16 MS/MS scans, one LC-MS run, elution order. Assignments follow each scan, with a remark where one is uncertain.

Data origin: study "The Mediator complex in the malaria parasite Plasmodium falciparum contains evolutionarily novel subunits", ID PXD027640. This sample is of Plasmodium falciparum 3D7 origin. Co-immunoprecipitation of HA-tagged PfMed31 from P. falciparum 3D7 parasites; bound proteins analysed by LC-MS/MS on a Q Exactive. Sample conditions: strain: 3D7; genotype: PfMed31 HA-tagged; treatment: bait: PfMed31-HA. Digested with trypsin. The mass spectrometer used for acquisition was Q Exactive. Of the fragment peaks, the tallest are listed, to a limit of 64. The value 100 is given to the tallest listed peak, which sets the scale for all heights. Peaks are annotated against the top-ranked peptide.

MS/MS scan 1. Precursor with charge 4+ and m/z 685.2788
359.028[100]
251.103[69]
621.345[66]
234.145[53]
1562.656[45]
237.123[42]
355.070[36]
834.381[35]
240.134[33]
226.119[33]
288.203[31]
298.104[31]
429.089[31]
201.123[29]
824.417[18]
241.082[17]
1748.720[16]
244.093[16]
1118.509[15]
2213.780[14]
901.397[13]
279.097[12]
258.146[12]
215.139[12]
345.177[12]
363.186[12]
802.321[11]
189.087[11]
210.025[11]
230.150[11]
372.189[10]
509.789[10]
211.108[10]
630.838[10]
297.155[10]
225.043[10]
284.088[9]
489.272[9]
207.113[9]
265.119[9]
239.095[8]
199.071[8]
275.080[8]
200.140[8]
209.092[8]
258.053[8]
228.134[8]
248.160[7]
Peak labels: y2 = 234.145, y3 = 363.186, y7 = 834.381, y9 = 1118.509, y13 = 1562.656, y15 = 1748.720, b4 = 372.189, b8 = 802.321, y3-H2O = 345.177, b3-H2O = 297.155, int. GEG = 244.093
Best candidate: GKEGDEGEGEGEGEEEFHNEEVESK isolated at M+2 [90%]
Calculated mass: 2735.0954 Da
Explained intensity: 23%
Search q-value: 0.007
Neutral mass: 2737.086 Da (M+2 peak)

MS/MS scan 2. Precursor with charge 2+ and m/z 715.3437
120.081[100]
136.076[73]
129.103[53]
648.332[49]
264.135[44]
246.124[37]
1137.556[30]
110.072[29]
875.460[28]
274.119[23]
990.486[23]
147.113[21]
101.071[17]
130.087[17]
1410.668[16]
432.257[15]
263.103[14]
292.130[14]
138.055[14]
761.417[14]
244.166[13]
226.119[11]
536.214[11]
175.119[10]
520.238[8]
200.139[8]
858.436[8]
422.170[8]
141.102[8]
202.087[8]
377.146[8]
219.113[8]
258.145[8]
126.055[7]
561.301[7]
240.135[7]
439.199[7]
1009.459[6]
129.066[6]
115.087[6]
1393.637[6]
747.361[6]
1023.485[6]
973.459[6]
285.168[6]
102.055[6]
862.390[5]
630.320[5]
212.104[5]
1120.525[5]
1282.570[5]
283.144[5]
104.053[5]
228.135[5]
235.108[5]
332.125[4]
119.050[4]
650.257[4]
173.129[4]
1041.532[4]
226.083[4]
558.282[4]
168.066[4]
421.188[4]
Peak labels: y1 = 147.113, y3 = 432.257, y4 = 561.301, y5 = 648.332, y6 = 761.417, y7 = 875.460, y8 = 990.486, y9 = 1137.556, b2 = 292.130, b3 = 439.199, b10 = 1282.570, y1-H2O = 129.103, y1-NH3 = 130.087, y2-H2O = 258.145, y5-H2O = 630.320, y7-NH3 = 858.436, y8-NH3 = 973.459, y9-NH3 = 1120.525, b2-H2O = 274.119, b3-H2O = 421.188, b3-NH3 = 422.170, b4-H2O = 536.214, b5-H2O = 650.257, a1 = 101.071, a2 = 264.135, int. NI-CO = 200.139, int. NI = 228.135, int. FD-CO = 235.108, int. FD = 263.103, int. FDN = 377.146, imm(E) = 102.055, imm(F) = 120.081, imm(Y) = 136.076
Best candidate: QYFDNISEREK isolated at M+1 [99%]
Calculated mass: 1427.6681 Da
Explained intensity: 71%
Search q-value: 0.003
Neutral mass: 1428.673 Da (M+1 peak)

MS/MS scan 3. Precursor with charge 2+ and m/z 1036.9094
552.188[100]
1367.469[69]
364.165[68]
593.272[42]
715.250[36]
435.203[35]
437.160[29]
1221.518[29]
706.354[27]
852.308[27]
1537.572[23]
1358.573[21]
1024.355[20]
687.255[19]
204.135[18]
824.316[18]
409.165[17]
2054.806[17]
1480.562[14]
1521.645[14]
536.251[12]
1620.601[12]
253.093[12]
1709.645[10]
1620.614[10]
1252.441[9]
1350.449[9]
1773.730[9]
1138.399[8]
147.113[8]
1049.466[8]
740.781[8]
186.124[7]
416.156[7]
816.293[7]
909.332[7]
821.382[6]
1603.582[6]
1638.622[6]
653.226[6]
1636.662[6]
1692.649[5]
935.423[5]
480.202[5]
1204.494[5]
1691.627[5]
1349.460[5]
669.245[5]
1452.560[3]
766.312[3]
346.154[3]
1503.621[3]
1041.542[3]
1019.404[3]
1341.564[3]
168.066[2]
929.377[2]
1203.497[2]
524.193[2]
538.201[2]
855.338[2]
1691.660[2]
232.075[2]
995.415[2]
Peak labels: y1 = 147.113, y2 = 204.135, y3 = 364.165, y4 = 435.203, y5 = 536.251, y6 = 593.272, y7 = 706.354, y8 = 821.382, y9 = 935.423, y10 = 1049.466, y12 = 1221.518, y13 = 1358.573, y14 = 1521.645, y15 = 1636.662, y16 = 1773.730, b4 = 437.160, b5 = 552.188, b6 = 715.250, b7 = 852.308, b8 = 909.332, b9 = 1024.355, b10 = 1138.399, b11 = 1252.441, b12 = 1367.469, b13 = 1480.562, b13^2 = 740.781, b14 = 1537.572, b15 = 1638.622, b16^2 = 855.338, y2-H2O = 186.124, y3-H2O = 346.154, y12-H2O = 1203.497, y12-NH3 = 1204.494, y14-H2O = 1503.621, b12-H2O = 1349.460, b12-NH3 = 1350.449, b15-H2O = 1620.614, b16-H2O = 1691.660, b16-NH3 = 1692.649, a4 = 409.165, a5 = 524.193, a6 = 687.255, a7 = 824.316, a13 = 1452.560, int. AC[+57.0215] = 232.075, int. HD = 253.093, int. HDY = 416.156
Best candidate: C[+39.9949]GVHDYHGDNNDLGTAC[+57.0215]GK [70%] or something unlisted [30%]
Neutral mass: 2071.804 Da

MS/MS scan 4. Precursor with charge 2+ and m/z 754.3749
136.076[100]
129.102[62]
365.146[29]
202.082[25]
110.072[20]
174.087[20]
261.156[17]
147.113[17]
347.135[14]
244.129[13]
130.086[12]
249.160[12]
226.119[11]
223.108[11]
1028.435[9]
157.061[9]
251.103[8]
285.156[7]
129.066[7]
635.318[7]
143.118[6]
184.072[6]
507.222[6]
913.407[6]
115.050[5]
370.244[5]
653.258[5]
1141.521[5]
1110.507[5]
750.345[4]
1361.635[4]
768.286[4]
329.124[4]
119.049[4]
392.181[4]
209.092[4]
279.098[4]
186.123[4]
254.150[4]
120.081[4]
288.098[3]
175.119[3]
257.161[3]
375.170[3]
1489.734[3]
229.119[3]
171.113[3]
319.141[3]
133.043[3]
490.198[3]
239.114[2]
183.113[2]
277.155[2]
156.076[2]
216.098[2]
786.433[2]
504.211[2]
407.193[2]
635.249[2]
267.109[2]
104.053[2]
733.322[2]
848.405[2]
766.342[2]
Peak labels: y1 = 147.113, y10 = 1110.507, b2 = 171.113, b4 = 285.156, b14 = 1361.635, y1-H2O = 129.102, y1-NH3 = 130.086, a2 = 143.118, a4 = 257.161
Best candidate: GIGGIPADADKNTIK with a calcium ion in place of two protons (+37.947 Da) (unlocalised) [35%] or something unlisted [65%]
Neutral mass: 1506.735 Da

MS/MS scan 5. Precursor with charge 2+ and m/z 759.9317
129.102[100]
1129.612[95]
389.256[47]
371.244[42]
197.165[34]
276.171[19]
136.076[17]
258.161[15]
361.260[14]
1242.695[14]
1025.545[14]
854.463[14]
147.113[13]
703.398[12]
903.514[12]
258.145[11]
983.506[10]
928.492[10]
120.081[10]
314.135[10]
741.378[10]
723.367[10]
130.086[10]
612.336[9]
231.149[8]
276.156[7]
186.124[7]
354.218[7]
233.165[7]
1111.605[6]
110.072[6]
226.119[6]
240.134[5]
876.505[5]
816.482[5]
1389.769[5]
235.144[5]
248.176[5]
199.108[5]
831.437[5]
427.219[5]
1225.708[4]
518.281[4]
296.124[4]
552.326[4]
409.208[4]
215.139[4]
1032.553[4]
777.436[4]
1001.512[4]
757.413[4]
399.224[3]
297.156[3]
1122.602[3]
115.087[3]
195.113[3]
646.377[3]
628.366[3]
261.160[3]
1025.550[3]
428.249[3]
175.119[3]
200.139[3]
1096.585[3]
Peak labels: y1 = 147.113, y2 = 276.156, y4 = 518.281, y5 = 646.377, y6 = 703.398, y7 = 816.482, y8 = 903.514, y9 = 1032.553, y12 = 1389.769, b2 = 276.171, b3 = 389.256, y1-H2O = 129.102, y1-NH3 = 130.086, y2-H2O = 258.145, y5-H2O = 628.366, b2-H2O = 258.161, b3-H2O = 371.244, b10-H2O = 1111.605, a2 = 248.176, a3 = 361.260, int. GK = 186.124, int. FI-CO = 233.165, int. FI = 261.160, int. PES-H2O = 296.124, int. PES = 314.135, int. IPES = 427.219, int. IGKE = 428.249, int. PESIGK = 612.336, imm(F) = 120.081
Best candidate: KFIPESIGKEIEK isolated at M+1 [99%]
Calculated mass: 1516.8501 Da
Explained intensity: 54%
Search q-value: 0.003
Neutral mass: 1517.849 Da (M+1 peak)

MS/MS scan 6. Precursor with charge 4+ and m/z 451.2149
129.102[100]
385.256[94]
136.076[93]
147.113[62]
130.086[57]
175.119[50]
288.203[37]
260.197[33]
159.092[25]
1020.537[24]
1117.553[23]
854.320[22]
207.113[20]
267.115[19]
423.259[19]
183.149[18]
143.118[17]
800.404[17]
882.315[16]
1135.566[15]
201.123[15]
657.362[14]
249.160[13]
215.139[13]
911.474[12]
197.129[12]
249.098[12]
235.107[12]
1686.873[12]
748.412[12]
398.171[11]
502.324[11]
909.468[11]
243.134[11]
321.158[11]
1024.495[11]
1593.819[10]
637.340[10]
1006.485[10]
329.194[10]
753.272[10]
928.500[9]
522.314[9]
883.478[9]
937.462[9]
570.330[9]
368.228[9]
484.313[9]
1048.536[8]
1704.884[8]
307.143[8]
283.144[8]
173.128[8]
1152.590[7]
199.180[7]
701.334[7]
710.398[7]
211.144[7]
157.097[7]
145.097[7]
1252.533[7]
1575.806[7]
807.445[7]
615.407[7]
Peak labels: y1 = 175.119, y2 = 288.203, y3 = 385.256, y4 = 522.314, y6 = 710.398, y7 = 807.445, b7 = 753.272, b8 = 882.315, y3-NH3 = 368.228, a2 = 145.097, a8 = 854.320
Best candidate: ATDIAENELPSTHPIR with a calcium ion in place of two protons (+37.947 Da) (unlocalised) [90%]
Neutral mass: 1800.830 Da

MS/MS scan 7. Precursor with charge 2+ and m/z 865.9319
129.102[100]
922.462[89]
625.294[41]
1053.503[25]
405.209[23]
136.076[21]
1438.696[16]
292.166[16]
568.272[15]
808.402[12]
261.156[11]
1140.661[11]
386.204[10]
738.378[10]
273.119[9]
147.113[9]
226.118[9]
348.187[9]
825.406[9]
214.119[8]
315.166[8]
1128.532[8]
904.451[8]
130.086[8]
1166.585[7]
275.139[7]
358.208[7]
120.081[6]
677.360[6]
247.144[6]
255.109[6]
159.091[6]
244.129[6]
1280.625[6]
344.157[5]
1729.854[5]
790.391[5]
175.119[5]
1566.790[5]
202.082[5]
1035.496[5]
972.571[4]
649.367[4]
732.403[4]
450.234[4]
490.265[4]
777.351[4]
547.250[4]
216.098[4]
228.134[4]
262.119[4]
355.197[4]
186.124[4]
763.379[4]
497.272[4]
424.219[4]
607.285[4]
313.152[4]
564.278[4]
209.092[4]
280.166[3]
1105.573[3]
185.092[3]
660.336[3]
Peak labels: y1 = 147.113, y2 = 261.156, y3 = 348.187, y4 = 405.209, y5 = 568.272, y6 = 625.294, y7 = 738.378, y8 = 825.406, y9 = 922.462, y10 = 1053.503, y11 = 1166.585, y12 = 1280.625, y14 = 1438.696, y15 = 1566.790, b2 = 292.166, b4 = 450.234, b5 = 564.278, b6 = 677.360, b7 = 808.402, b10 = 1105.573, y1-H2O = 129.102, y1-NH3 = 130.086, y2-NH3 = 244.129, y6-H2O = 607.285, y9-H2O = 904.451, y10-H2O = 1035.496, b2-NH3 = 275.139, b5-NH3 = 547.250, b6-NH3 = 660.336, b7-H2O = 790.391, a6 = 649.367, p = 1729.854, int. PS = 185.092, int. KG = 186.124, int. SN = 202.082, int. TN = 216.098, int. NL = 228.134, int. GTN-H2O = 255.109, int. GTN = 273.119, int. PSIG = 355.197, int. GTNL = 386.204, imm(Y) = 136.076
Best candidate: YKGTNLMPSIGYGSNK isolated at M+1 [99%]
Calculated mass: 1728.8505 Da
Explained intensity: 82%
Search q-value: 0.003
Neutral mass: 1729.849 Da (M+1 peak)

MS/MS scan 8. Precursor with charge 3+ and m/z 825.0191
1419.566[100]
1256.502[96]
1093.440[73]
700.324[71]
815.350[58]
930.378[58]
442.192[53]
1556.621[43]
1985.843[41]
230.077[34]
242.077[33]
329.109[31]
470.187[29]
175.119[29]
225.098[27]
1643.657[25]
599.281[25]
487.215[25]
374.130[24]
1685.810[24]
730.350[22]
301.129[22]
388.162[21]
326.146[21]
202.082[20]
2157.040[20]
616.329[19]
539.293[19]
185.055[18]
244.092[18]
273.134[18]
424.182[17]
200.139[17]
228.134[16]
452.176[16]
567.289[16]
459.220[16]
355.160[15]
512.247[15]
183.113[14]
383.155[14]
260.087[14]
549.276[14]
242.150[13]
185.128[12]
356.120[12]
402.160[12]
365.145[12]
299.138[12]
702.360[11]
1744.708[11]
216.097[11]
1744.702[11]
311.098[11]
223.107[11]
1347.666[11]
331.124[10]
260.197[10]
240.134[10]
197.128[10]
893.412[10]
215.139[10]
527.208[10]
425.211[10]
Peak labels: y1 = 175.119, y3 = 425.211, y4 = 512.247, y5 = 599.281, y6 = 700.324, y7 = 815.350, y8 = 930.378, y9 = 1093.440, y10 = 1256.502, y11 = 1419.566, y12 = 1556.621, y13 = 1643.657, y14 = 1744.708, y17 = 1985.843, b3 = 260.087, b4 = 374.130, b5 = 487.215, b3-H2O = 242.077, b4-H2O = 356.120, b5-NH3 = 470.187, b6-NH3 = 527.208, a5 = 459.220, int. AL = 185.128, int. LT-H2O = 197.128, int. NL-CO = 200.139, int. DN-CO = 202.082, int. LT = 215.139, int. SH = 225.098, int. NL = 228.134, int. DN = 230.077, int. LGA = 242.150, int. HY-CO = 273.134, int. HY = 301.129, int. TSH = 326.146, int. SHY = 388.162
Best candidate: GSDNLGALTSHYYYDDTSSSYR isolated at M+1 [90%]
Calculated mass: 2471.0513 Da
Explained intensity: 69%
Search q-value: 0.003
Neutral mass: 2472.035 Da (M+1 peak)

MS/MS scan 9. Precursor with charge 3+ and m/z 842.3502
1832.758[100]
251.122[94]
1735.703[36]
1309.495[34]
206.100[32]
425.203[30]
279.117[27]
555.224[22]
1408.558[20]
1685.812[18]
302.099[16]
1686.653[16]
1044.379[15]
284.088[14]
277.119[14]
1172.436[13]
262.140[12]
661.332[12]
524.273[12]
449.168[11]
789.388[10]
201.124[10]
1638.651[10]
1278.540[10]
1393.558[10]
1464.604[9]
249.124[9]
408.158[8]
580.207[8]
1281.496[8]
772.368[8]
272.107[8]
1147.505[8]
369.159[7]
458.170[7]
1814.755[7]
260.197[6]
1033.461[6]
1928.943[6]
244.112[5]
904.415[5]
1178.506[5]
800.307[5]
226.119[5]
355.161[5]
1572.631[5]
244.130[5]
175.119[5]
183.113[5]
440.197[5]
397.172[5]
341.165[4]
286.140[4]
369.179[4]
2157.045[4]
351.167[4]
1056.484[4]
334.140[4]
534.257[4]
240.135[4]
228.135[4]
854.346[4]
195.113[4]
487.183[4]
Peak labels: y2 = 262.140, y3 = 425.203, y4 = 524.273, y5 = 661.332, y6 = 789.388, y7 = 904.415, y8 = 1033.461, y9 = 1147.505, y10 = 1278.540, y11 = 1393.558, y12 = 1464.604, y13 = 1638.651, y14 = 1735.703, y15 = 1832.758, b2 = 279.117, b3 = 408.158, b5 = 580.207, y2-H2O = 244.130, y6-NH3 = 772.368, y15-H2O = 1814.755, a2 = 251.122, int. PP = 195.113, int. PC[+71.0371]-CO = 244.112, int. FE-CO = 249.124, int. PC[+71.0371] = 272.107, int. FE = 277.119, int. EGD-H2O = 284.088, int. GDL = 286.140, int. EGD = 302.099, int. FEG = 334.140, int. PPC[+71.0371] = 369.159, int. PPC[+71.0371]A = 440.197, int. FEGD = 449.168, int. PC[+71.0371]AD = 458.170, int. PPC[+71.0371]AD = 555.224
Best candidate: MFEGDLPPC[+71.0371]ADMNEDQHVYDK [90%]
Calculated mass: 2524.0345 Da
Explained intensity: 68%
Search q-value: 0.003
Neutral mass: 2524.029 Da

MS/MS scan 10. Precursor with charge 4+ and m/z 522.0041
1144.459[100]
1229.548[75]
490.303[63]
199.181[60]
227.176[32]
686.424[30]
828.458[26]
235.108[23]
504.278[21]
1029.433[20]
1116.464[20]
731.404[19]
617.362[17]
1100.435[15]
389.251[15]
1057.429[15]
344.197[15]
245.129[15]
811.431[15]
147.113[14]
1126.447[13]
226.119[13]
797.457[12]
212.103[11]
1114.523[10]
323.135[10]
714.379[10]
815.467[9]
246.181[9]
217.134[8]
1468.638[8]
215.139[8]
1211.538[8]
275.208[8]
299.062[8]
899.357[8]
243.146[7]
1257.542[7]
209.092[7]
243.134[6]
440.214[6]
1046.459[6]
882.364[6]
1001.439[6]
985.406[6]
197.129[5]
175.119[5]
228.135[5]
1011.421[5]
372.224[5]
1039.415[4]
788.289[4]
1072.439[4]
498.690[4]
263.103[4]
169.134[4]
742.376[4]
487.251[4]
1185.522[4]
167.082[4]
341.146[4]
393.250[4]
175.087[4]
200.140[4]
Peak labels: y1 = 147.113, y2 = 275.208, y3 = 389.251, y4 = 504.278, y5 = 617.362, y6 = 731.404, y7 = 828.458, b10 = 1144.459, b11 = 1257.542, b13 = 1468.638, y3-NH3 = 372.224, y4-NH3 = 487.251, y6-NH3 = 714.379, y7-NH3 = 811.431, b10-H2O = 1126.447, a10 = 1116.464, a11 = 1229.548, int. PNLD = 440.214
Best candidate: DFTQTNALTNLPNLDNKK with a calcium ion in place of two protons (+37.947 Da); the site is not settled [40%] or something unlisted [60%]
Neutral mass: 2083.987 Da

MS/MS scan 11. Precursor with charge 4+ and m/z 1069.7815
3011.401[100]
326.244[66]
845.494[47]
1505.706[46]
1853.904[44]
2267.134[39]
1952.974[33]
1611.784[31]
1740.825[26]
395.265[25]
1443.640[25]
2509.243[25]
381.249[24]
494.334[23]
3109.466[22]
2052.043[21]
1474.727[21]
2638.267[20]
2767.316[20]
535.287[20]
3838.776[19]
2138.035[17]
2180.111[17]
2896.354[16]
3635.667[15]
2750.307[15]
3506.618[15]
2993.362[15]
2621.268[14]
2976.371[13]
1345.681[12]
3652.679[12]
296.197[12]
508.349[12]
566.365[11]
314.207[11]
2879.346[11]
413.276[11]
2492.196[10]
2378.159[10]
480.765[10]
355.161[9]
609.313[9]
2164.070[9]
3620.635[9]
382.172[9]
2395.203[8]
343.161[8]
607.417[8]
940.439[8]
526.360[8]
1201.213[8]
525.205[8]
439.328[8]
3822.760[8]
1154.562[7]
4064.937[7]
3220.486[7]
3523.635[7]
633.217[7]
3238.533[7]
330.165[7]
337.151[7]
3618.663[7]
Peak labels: y8 = 845.494, y9^2 = 480.765, y11^2 = 609.313, y12 = 1345.681, y13 = 1474.727, y14 = 1611.784, y15 = 1740.825, y16 = 1853.904, y17 = 1952.974, y18 = 2052.043, y19 = 2180.111, y20 = 2267.134, y21 = 2395.203, y22 = 2509.243, y23 = 2638.267, y24 = 2767.316, y25 = 2896.354, y26^2 = 1505.706, y27 = 3109.466, b3 = 326.244, b4 = 439.328, b5 = 526.360, y21-NH3 = 2378.159, y22-NH3 = 2492.196, y23-NH3 = 2621.268, y24-NH3 = 2750.307, y25-NH3 = 2879.346, y26-NH3 = 2993.362, y28-NH3 = 3220.486, b5-H2O = 508.349, b6-H2O = 607.417, int. LLS-H2O = 296.197, int. LLS = 314.207, int. VEN = 343.161, int. LLSV = 413.276
Best candidate: VILLSVENGNQVNEEENQSQVVLEHEQQEDVLSSGR[+14.0157]GR [65%] or VILLSVENGNQVNEEENQSQVVLEHEQQED[+14.0157]VLSSGRGR [10%] or VILLSVENGNQVNEEENQSQVVLEHEQQEDVLSSGRGR[+14.0157] [5%] or something unlisted [20%]
Localization is not certain.
Neutral mass: 4275.097 Da

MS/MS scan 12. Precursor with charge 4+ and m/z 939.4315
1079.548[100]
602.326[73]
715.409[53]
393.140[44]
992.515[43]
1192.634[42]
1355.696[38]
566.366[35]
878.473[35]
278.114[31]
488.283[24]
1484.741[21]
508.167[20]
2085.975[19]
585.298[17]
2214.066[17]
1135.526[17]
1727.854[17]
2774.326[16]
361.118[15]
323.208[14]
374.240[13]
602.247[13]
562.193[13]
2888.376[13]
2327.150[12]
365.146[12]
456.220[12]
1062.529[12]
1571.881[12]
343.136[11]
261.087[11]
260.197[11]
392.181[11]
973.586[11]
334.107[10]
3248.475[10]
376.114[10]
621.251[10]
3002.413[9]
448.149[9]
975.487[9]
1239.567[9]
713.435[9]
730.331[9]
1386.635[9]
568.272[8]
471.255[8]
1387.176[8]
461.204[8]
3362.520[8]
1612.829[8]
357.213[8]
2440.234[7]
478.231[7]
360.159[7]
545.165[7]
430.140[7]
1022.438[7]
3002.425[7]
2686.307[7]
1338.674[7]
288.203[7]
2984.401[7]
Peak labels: y2 = 260.197, y3 = 374.240, y4 = 488.283, y5 = 602.326, y6 = 715.409, y7 = 878.473, y8 = 992.515, y9 = 1079.548, y10 = 1192.634, y11 = 1355.696, y12 = 1484.741, y13 = 1612.829, y14 = 1727.854, y17 = 2085.975, y18 = 2214.066, y19 = 2327.150, y20 = 2440.234, y22 = 2686.307, y23^2 = 1387.176, b3 = 392.181, b5 = 621.251, y3-NH3 = 357.213, y4-NH3 = 471.255, y5-NH3 = 585.298, y8-NH3 = 975.487, y9-NH3 = 1062.529, y11-NH3 = 1338.674, y25-NH3 = 2984.401, int. YN = 278.114, int. SMD = 334.107, int. NNN = 343.136, int. MDI = 360.159, int. NDM = 361.118, int. SNY = 365.146, int. DYN = 393.140, int. NSMD = 448.149, int. INNN = 456.220, int. YLSN = 478.231, int. DYND = 508.167
Best candidate: IDYNDMNNSMDIIKNEDDKEYLSNYINNNIK isolated at M+2 [75%] or IDYNDMNN[+0.9840]SMDIIKNEDDKEYLSNYINNNIK isolated at M+1 [15%] or IDYNDMN[+0.9840]NSMDIIKNEDDKEYLSNYINNNIK isolated at M+1 [10%]
The 1 Da shift has two readings: isotope or deamidation.
Neutral mass: 3753.697 Da (M+2 peak)

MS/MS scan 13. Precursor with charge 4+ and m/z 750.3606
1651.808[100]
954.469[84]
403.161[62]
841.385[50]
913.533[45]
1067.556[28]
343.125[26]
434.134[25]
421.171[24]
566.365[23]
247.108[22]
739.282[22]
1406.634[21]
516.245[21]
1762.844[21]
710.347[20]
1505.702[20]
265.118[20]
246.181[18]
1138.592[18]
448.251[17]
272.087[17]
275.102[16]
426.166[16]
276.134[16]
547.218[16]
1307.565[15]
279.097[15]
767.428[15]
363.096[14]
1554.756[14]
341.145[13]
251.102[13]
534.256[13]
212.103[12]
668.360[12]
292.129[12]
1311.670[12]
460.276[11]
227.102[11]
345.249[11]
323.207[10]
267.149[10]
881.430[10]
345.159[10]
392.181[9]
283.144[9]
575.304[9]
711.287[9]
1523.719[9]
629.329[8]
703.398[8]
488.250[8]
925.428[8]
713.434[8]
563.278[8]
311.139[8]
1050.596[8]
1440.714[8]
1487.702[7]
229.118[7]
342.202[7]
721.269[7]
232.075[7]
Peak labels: y2 = 246.181, y3 = 345.249, y4 = 460.276, y5 = 575.304, y6 = 703.398, y8 = 913.533, y9 = 1050.596, y11 = 1311.670, y12 = 1440.714, y13 = 1554.756, y14 = 1651.808, b3 = 421.171, b4 = 534.256, b7 = 925.428, y15-NH3 = 1762.844, y15-H2O^2 = 881.430, b2-H2O = 275.102, b3-H2O = 403.161, b4-H2O = 516.245, b5-H2O = 629.329, a2 = 265.118, int. PNE = 341.145, int. IID = 342.202, int. IDY = 392.181, int. DYF = 426.166, int. PLKDDV = 668.360, int. PNEC[+71.0371]SH = 739.282
Best candidate: EYQIIDYFFQPNEC[+71.0371]SHPLKDDVVK [75%] or something unlisted [25%]
Neutral mass: 2997.413 Da

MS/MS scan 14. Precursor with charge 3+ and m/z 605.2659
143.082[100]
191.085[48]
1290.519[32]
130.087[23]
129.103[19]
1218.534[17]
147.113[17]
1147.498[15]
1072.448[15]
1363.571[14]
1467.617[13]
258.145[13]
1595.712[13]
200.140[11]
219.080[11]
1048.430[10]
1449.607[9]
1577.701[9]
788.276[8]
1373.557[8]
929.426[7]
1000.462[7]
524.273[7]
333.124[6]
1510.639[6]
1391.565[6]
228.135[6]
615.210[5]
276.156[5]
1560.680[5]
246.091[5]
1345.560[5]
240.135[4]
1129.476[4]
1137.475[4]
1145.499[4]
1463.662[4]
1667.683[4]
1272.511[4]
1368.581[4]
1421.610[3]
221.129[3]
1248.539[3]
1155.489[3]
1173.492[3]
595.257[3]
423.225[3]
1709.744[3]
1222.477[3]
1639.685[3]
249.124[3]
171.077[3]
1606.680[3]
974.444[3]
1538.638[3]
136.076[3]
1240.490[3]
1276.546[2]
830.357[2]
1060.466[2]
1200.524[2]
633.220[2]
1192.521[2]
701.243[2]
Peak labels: y1 = 147.113, y2 = 276.156, y3 = 423.225, y4 = 524.273, y11 = 1368.581, y13 = 1595.712, b2 = 219.080, b3 = 333.124, b11 = 1290.519, b12 = 1391.565, b13 = 1538.638, b14 = 1667.683, y1-H2O = 129.103, y1-NH3 = 130.087, y2-H2O = 258.145, y12-H2O = 1463.662, y13-H2O = 1577.701, b11-H2O = 1272.511, b12-H2O = 1373.557, a2 = 191.085, a12 = 1363.571, a13 = 1510.639, a14 = 1639.685
Best candidate: SMNIMNSFLVDTFEK with a calcium ion in place of two protons (+37.947 Da); the site is not settled [90%]
Neutral mass: 1812.776 Da

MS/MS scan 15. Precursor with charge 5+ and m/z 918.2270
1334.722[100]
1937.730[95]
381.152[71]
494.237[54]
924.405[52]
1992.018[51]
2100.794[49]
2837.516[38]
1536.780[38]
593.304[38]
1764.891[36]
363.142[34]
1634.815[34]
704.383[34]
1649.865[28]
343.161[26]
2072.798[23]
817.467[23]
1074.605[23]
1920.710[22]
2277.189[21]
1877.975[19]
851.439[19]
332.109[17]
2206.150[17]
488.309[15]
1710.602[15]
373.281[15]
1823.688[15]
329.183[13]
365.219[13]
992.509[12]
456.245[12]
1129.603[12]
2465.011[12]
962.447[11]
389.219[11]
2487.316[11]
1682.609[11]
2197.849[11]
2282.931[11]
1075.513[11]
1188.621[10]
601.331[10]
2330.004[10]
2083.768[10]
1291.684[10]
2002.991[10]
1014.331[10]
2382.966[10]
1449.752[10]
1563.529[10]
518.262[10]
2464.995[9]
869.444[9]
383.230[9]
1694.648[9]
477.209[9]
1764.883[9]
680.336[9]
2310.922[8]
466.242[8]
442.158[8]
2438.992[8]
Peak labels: y3 = 373.281, y4 = 488.309, y6 = 704.383, y7 = 817.467, y9 = 1074.605, y11 = 1334.722, y12 = 1449.752, y13 = 1536.780, y14 = 1649.865, y15 = 1764.891, y16 = 1877.975, y17 = 1992.018, y19 = 2206.150, y20 = 2277.189, y22 = 2487.316, b3 = 381.152, b4 = 494.237, b5 = 593.304, b6 = 680.336, b13 = 1563.529, b14 = 1710.602, b15 = 1823.688, b16 = 1937.730, b17 = 2100.794, b18 = 2197.849, b19 = 2310.922, b3-H2O = 363.142, b4-NH3 = 477.209, b16-NH3 = 1920.710, b17-NH3 = 2083.768, b21-H2O = 2464.995, a4 = 466.242, a14 = 1682.609, a17 = 2072.798, a19 = 2282.931, int. TIN = 329.183, int. SED = 332.109, int. NLD = 343.161, int. PLAT = 383.230, int. PYK = 389.219, int. PNDD = 442.158, int. INLD = 456.245, int. PYKE = 518.262
Best candidate: NEHLVSEDPNDDC[+57.0215]FINYPLATINLDISDPYKEISEDLIK + a calcium ion in place of two protons (+37.947 Da) (site open) [90%]
Neutral mass: 4586.099 Da

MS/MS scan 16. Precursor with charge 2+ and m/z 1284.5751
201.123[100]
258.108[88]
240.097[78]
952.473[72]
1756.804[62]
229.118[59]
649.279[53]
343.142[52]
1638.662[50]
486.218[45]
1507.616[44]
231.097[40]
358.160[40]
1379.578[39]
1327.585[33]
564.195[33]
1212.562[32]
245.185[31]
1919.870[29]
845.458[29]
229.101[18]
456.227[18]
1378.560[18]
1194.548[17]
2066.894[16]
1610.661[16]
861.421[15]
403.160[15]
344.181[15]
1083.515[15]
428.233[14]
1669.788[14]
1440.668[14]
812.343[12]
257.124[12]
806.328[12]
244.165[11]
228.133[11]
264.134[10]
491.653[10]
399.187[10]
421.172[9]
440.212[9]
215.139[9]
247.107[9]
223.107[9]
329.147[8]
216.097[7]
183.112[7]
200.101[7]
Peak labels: y2 = 245.185, y8 = 952.473, y9 = 1083.515, y10 = 1212.562, y11 = 1327.585, y12 = 1440.668, y14 = 1669.788, y15 = 1756.804, y16 = 1919.870, b2 = 229.118, b3 = 358.160, b4 = 486.218, b5 = 649.279, b6 = 812.343, y10-H2O = 1194.548, a2 = 201.123, int. IT = 215.139, int. NI = 228.133, int. MP = 229.101, int. EQ-H2O = 240.097, int. EQ = 258.108, int. PMN = 343.142, int. EQY-H2O = 403.160, int. EQY = 421.172, int. PMNI = 456.227
Best candidate: DIEQYYSTQIDEMPMNITELL + a sodium ion in place of a proton (+21.982 Da) (site open) [90%]
Neutral mass: 2567.136 Da